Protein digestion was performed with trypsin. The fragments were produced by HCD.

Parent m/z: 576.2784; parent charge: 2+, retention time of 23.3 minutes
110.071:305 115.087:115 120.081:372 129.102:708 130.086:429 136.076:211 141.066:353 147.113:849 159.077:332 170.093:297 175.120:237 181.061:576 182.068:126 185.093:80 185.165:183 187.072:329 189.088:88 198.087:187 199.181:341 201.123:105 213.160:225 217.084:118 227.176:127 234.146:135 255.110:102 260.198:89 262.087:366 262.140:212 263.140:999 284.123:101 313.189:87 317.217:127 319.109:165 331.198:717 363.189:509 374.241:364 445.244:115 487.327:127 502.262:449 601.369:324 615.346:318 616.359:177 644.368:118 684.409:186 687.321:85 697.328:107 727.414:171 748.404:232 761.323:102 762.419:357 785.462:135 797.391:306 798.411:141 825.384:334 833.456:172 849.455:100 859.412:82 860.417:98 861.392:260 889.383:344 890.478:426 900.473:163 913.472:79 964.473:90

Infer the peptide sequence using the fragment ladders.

Precursor (2+) at m/z 576.2784: neutral mass 1150.542 Da.

y series, C-terminal residue first, counted from water plus a proton (19.018):
y1 147.113: +128.095 = K
y2 234.146: +87.033 = S
y3 331.198: +97.052 = P
y4 445.244: +114.046 = N
y5 502.262: +57.018 = G
y6 615.346: +113.084 = L/I
y7 762.419: +147.073 = F
y8 833.456: +71.037 = A
y9 890.478: +57.022 = G
From: last y ion; to: whole peptide (MH+); difference: 261.07 = possibly M(+15.99) + N (order not shown)

b series from the N-terminal end, starting value H+ (1.007):
b2 262.087: +261.080 = possibly M(+15.99) + N (order not shown)
b3 319.109: +57.022 = G

These steps get as far as [gap 261.080]GAFLGNPSK, leaving the gaps open. Mass does not tell L from I, so L stands for either.

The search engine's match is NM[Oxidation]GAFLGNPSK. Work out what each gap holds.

261.080 = NM[Oxidation] (calculated 261.078)
The whole peptide comes to 1150.544 Da, against 1150.542 measured.

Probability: 99%
Ions assigned:
120.08  immonium F
129.10  y1-H2O
130.09  y1-NH3
147.11  y1
198.09  b2-CH4SO
234.15  y2
255.11  b3-CH4SO
262.09  b2
313.19  y3-H2O
319.11  b3
331.20  y3
445.24  y4
502.26  y5
615.35  y6
762.42  y7
833.46  y8
890.48  y9